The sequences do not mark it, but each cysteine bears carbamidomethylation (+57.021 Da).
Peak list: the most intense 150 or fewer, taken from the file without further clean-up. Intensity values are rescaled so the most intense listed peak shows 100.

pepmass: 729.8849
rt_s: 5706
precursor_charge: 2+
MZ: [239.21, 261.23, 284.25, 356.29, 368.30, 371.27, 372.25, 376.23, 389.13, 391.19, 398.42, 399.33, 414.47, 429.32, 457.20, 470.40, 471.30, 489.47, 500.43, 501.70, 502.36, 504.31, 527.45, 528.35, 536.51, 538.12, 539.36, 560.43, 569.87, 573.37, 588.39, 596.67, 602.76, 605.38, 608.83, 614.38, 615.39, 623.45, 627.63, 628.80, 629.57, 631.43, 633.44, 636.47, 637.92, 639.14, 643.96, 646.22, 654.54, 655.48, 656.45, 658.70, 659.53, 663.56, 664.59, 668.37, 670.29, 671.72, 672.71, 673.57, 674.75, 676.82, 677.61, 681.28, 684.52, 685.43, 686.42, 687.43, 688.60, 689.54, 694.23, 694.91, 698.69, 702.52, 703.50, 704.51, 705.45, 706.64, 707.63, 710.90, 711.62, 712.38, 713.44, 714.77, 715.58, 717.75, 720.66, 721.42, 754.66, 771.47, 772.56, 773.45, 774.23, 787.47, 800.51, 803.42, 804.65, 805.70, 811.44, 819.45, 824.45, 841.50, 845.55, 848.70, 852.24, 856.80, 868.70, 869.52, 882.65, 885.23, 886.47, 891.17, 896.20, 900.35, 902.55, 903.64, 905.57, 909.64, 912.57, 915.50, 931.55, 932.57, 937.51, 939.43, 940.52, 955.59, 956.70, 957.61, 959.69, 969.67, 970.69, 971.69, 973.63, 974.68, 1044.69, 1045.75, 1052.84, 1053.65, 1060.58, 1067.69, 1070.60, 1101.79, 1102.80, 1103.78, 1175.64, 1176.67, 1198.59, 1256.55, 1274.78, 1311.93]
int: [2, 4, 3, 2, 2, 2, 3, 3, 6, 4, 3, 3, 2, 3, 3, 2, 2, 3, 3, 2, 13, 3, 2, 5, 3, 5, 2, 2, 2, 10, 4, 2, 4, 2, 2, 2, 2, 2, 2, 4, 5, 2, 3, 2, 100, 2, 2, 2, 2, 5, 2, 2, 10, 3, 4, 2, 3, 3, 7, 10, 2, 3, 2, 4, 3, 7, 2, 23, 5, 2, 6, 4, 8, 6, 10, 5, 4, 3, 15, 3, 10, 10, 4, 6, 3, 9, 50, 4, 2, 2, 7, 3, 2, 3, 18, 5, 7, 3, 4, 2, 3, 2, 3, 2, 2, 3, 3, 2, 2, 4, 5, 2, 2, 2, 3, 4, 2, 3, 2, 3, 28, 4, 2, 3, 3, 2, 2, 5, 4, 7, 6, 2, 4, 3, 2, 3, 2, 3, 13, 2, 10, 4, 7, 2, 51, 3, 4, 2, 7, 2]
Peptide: LAVN(deam)EMLNAIQNK
Chance of being right: 99%
Monoisotopic mass: 1457.7548 Da
Bond coverage: 11 of 12
From protein: Protein/nucleic acid deglycase HchA (hchA, A6QEK3)
Precursor neutral mass: 1457.755 Da
Order taken from the database: N12-K13
Matched peaks: y2 at 261.23 | y4 at 502.36 | y5 at 573.37 | y6 at 687.43 | y7 at 800.51 | y8 at 931.55 | y9 at 1060.58 | y10 at 1175.64 | y11 at 1274.78 | y11++ at 637.92 | y12++ at 673.57 | b3 at 284.25 | b4 at 399.33 | b5 at 528.35 | b6 at 659.53 | b8 at 886.47 | b9 at 957.61 | b10 at 1070.60 | b11 at 1198.59 | y3-NH3 at 372.25 | prec-H2O++ at 720.66 | y6 13C at 688.60 | y8 13C at 932.57 | y10 13C at 1176.67

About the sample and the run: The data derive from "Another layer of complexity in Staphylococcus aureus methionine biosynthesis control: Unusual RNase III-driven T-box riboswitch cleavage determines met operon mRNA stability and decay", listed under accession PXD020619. Material from Staphylococcus aureus subsp. aureus str. Newman was analysed. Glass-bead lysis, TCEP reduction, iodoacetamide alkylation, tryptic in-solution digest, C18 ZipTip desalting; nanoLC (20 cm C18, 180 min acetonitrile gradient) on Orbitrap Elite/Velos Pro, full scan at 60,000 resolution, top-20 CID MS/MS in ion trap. Experimental condition: strain: Newman; material: cells; medium: chemically defined medium without methionine; treatment: methionine addition after methionine deprivation; dose: 10 mM methionine; time: 240 min after methionine addition; method: Orbitrap Elite, label-free. Proteins were proteolysed with trypsin. For these spectra the fragmentation method was CID. The fragment scans are low resolution (about ±0.5 m/z).